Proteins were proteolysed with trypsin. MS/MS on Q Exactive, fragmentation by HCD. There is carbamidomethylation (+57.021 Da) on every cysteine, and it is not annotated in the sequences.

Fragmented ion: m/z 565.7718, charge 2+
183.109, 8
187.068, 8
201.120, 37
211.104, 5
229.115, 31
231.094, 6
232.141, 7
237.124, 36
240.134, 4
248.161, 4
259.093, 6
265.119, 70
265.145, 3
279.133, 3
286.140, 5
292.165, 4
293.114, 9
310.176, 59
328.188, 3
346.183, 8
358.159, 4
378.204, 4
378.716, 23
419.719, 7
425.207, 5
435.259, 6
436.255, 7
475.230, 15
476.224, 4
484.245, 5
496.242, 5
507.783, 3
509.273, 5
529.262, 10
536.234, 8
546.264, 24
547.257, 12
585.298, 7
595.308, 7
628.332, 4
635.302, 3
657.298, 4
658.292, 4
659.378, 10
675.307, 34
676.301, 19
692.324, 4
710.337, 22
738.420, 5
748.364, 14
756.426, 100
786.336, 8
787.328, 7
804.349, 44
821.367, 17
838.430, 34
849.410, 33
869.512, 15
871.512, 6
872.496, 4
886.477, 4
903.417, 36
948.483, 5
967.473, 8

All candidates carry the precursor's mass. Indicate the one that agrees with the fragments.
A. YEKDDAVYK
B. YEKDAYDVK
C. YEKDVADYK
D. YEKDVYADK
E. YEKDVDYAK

C.

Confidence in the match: confident
Peak annotations: 310.176 y2 | 425.207 y3 | 496.242 y4 | 595.308 y5 | 710.337 y6 | 838.430 y7 | 419.719 y7²⁺ | 967.473 y8 | 484.245 y8²⁺ | 293.114 b2 | 536.234 b4 | 635.302 b5 | 821.367 b7 | 292.165 y2-H2O | 692.324 y6-H2O | 475.230 y8-H2O²⁺ | 804.349 b7-NH3 | 265.119 a2 | 286.140 internal-DVA
Probable second peptide in the scan: EVVEEAENGR [z=2] - 232.141 y2 | 328.188 b3 | 346.183 y3 | 546.264 y5 | 675.307 y6 | 903.417 y8